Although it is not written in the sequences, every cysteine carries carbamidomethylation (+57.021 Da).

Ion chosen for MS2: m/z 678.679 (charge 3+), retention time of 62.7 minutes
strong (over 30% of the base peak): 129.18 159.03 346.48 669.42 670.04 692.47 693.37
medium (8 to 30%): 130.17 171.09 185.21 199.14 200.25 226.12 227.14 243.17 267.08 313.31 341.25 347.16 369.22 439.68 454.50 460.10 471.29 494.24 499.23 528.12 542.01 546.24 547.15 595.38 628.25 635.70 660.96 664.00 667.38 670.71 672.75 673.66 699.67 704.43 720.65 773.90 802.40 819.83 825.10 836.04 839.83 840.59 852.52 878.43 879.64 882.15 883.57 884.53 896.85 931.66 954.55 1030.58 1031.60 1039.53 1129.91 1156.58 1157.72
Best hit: IKVIQEDGASDWPTFAEK - confident
Mods: none
Molecular formula: C92H140N22O30
Theoretical neutral mass: 2033.0106 Da
Cleavages seen: 10 of 17
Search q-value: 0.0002
Measured neutral mass: 2033.015 Da
Peak labels: {"347.16": "y3", "494.24": "y4", "595.38": "y5", "692.47": "y6", "878.43": "y7", "896.85": "y16++", "341.25": "b3", "171.09": "b3++", "454.50": "b4", "883.57": "b8", "954.55": "b9", "1156.58": "b11", "720.65": "b13++", "129.18": "y1-H2O", "313.31": "a3", "672.75": "precursor-H2O+++", "159.03": "Imm-W", "693.37": "y6 isotope", "1157.72": "b11 isotope"}

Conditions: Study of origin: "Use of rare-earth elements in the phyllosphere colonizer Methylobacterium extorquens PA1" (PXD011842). Species of origin: Methylorubrum extorquens PA1. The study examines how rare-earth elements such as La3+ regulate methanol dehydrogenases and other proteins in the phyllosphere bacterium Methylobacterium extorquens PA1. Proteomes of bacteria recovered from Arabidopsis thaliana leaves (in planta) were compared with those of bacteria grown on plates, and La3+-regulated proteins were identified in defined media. Sample conditions: strain: PA1; material: bacterial cells; setting: in planta (Arabidopsis thaliana phyllosphere). Digestion: trypsin. The instrument was Orbitrap Fusion, and the fragmentation method was HCD. MS2 resolution: low (0.5 m/z tolerance).